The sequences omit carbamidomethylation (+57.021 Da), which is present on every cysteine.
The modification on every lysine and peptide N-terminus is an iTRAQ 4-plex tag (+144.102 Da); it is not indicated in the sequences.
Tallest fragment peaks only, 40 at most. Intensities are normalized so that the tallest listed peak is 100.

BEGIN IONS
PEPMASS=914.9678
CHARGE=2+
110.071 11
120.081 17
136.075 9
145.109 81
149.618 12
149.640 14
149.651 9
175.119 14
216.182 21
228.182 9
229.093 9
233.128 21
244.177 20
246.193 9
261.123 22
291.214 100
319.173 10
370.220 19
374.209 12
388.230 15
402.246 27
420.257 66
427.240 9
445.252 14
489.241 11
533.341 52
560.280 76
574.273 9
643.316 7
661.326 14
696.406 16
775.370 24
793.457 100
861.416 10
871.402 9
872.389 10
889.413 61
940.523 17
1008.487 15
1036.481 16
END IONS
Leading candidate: VGSGDTNNFPYLEK - very strong
Modified residues: only the fixed ones; Chemical formula: C76[13C]6H125N19[15N]2O26; Theoretical neutral mass: 1827.9247 Da; Error: -2.0 ppm; Explained intensity: 89%; Backbone bonds with an ion: 12 of 13; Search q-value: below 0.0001; From protein: N-acetylneuraminate-9-phosphate synthase (Nans, Q99J77); Position in protein: 132-145; Organism: Mus musculus
Peaks accounted for:
- y1+, 291.214
- y2+, 420.257
- y3+, 533.341
- y4+, 696.406
- y5+, 793.457
- y6+, 940.523
- b1+, 244.177
- b3+, 388.230
- b4+, 445.252
- b5+, 560.280
- b6+, 661.326
- b7+, 775.370
- b8+, 889.413
- b9+, 1036.481
- y2-H2O+, 402.246
- b3-H2O+, 370.220
- b4-H2O+, 427.240
- b6-H2O+, 643.316
- b8-H2O+, 871.402
- b8-NH3+, 872.389
- a1+, 216.182
- a8+, 861.416
- a9+, 1008.487
- internal-NN, 229.093
- internal-PY-CO, 233.128
- internal-PY, 261.123
- internal-PYL, 374.209
- imm. F, 120.081
- imm. Y, 136.075
- cleaved tag, 145.109

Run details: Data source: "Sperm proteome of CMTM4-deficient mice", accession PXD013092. Species: Mus musculus. Protease for the digest: trypsin. Acquisition was done on Q Exactive.